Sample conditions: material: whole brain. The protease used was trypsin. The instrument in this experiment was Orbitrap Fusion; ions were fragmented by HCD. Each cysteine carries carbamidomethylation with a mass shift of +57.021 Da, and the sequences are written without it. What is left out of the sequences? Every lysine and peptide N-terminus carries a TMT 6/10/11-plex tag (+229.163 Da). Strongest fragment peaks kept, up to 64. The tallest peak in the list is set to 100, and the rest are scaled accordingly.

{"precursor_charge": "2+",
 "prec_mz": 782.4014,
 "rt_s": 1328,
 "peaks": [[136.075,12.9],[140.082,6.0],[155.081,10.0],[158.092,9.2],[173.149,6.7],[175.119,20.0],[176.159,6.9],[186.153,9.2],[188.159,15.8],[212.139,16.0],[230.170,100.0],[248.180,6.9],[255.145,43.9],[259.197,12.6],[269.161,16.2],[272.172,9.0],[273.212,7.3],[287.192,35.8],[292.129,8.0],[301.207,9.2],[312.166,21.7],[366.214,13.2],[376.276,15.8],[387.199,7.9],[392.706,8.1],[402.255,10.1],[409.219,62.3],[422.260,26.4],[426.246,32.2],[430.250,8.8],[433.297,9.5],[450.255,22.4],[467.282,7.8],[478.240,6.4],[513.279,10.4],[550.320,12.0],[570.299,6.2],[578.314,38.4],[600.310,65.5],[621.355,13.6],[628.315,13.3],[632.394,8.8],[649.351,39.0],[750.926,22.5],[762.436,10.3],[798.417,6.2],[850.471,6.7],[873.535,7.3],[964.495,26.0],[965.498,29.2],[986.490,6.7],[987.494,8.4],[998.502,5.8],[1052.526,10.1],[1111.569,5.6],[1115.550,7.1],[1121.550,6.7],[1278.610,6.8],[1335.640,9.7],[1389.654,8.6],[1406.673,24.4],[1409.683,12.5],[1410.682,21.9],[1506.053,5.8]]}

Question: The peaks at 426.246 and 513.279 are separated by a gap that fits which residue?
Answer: Here the gap is 87.033, a match for serine (S) with its residue mass of 87.032.

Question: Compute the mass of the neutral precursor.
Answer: Take the m/z, subtract 1.00728, multiply what remains by 2, and you get 1562.788 Da.

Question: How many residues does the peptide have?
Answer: Residue count: 13.

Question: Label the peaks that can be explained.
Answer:
  175.119 y1 +R
  272.172 y2 +P
  426.246 y4 +PG
  513.279 y5 +S
  600.310 y6 +S
  986.490 y10
  287.192 b1 +G
  450.255 b2 +Y
  578.314 b3 +Q
  649.351 b4 +A
  762.436 b5 +L
  964.495 b7 +SD
  158.092 y1-NH3
  255.145 y2-NH3
  312.166 y3-NH3
  409.219 y4-NH3
  259.197 a1
  422.260 a2
  550.320 a3
  621.355 a4
  155.081 internal-PG
  292.129 internal-YQ
  136.075 imm Y
  230.170 tag ion
  965.498 b7 M+1

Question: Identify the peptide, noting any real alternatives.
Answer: GYQALSDSSPGPR
Chance of being right: 99%
Other contenders: none